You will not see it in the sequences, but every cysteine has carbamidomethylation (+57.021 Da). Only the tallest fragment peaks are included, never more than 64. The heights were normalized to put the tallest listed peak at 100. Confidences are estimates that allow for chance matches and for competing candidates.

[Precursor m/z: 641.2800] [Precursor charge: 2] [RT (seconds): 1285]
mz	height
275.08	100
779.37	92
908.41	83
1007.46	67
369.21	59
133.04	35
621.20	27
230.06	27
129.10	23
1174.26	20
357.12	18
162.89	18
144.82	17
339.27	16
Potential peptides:
1. CNVEGQCMRK	0.90
Intensity explained: 69%
Bond coverage: 3 of 9
Protein: Cadherin-16 (CDH16, O75309)
Protein positions: 764-773
Measured neutral mass: 1280.545 Da
Residues whose order the peaks leave open: C1-N2, G5-K10
Annotation: 779.37 y6, 908.41 y7, 1007.46 y8, 275.08 b2, 129.10 y1-H2O, 357.12 b3-NH3, 133.04 a1

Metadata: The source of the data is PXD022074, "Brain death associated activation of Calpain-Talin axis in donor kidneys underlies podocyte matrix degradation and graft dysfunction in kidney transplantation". The sample was sourced from Homo sapiens. Experimental condition: run type: fraction series; material: kidney cortex biopsy, pooled; fraction: gel slice 07. Protein cleavage by trypsin. For these measurements the instrument was Q Exactive HF.